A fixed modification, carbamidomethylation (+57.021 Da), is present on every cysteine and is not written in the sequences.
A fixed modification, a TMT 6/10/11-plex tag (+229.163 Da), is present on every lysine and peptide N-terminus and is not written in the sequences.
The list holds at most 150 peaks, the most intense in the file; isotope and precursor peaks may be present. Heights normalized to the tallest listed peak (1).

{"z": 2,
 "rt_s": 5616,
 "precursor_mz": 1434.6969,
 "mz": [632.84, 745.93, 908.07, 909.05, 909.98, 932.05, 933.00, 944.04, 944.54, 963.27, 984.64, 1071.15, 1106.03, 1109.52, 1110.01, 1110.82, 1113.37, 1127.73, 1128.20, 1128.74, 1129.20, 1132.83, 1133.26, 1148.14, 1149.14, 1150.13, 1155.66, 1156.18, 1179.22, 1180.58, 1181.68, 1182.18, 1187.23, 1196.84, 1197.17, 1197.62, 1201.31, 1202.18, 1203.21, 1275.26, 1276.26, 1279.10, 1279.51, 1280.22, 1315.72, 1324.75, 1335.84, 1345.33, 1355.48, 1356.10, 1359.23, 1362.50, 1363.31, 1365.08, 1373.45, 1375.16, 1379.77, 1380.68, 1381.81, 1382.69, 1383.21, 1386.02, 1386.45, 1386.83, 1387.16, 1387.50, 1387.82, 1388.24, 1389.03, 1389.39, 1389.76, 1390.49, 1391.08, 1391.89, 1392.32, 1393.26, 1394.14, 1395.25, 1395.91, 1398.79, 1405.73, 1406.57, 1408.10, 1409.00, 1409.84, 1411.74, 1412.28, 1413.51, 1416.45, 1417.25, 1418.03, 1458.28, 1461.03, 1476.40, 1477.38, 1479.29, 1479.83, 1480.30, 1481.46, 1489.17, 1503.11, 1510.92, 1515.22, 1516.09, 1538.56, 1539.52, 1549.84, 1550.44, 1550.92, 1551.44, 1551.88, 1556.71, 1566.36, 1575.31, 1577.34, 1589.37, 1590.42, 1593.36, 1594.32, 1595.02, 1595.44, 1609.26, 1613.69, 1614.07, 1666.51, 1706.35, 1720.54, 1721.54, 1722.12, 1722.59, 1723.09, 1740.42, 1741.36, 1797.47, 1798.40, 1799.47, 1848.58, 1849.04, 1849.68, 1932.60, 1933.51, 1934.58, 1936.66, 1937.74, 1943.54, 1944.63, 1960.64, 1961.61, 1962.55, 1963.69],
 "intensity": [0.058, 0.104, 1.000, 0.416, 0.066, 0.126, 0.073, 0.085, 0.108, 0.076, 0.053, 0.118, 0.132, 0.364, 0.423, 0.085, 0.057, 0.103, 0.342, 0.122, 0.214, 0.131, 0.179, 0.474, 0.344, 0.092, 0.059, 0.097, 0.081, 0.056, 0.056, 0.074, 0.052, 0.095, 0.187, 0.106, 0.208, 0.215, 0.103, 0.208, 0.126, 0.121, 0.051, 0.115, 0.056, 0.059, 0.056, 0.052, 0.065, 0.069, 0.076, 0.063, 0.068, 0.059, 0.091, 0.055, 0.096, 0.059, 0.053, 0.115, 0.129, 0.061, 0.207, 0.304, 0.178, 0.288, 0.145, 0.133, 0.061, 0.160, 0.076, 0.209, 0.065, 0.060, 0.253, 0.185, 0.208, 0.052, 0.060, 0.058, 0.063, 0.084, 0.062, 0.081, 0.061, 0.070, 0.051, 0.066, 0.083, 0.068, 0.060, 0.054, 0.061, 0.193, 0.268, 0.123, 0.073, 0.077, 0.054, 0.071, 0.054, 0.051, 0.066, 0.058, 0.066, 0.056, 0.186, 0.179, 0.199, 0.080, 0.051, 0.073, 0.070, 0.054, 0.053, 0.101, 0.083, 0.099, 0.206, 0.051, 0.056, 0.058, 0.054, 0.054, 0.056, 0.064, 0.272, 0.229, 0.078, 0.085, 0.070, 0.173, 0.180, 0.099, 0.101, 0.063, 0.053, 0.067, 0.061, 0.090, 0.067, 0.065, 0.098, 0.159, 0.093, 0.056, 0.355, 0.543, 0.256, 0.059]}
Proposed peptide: NECLWTDMLSNFGYPGYQSK
Estimated probability: 0.99
Formula: C123[13C]8H192N28[15N]2O38S2 | Share of listed intensity explained: 34% | Bonds covered: 10 of 19 | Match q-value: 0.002 | From protein: Metalloproteinase inhibitor 3 (TIMP3, P35625) | Neutral mass: 2867.379 Da | Order taken from the database: N1-L4, T6-D7, P15-K20
Explained peaks:
y6: 908.07
y7: 1071.15
y8: 1128.20
y9: 1275.26
y10: 1389.39
y11: 1476.40
y12: 1589.37
y13: 1720.54
y15: 1936.66
b4: 745.93
b5: 932.05
b7: 1148.14
b8: 1279.10
b9: 1392.32
b10: 1479.29
b11: 1593.36
b12: 1740.42
b13: 1797.47
b14: 1960.64
y11-H2O: 1458.28
b11-H2O: 1575.31
b14-NH3: 1943.54
y6+i: 909.05
b5+i: 933.00
b7+i: 1149.14
y9+i: 1276.26
b9+i: 1393.26
y12+i: 1590.42
y13+i: 1721.54
b12+i: 1741.36
b13+i: 1798.40
b14-NH3+i: 1944.63

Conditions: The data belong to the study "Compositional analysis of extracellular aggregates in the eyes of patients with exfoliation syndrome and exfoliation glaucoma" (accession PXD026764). Source organism: Homo sapiens. Sample details: material: lens capsule; fraction: 35% acetonitrile elution step. enzyme=trypsin. Mass spectrometer: Orbitrap Fusion. Fragmentation method: CID. Expect fragment mass errors of up to 0.5 m/z.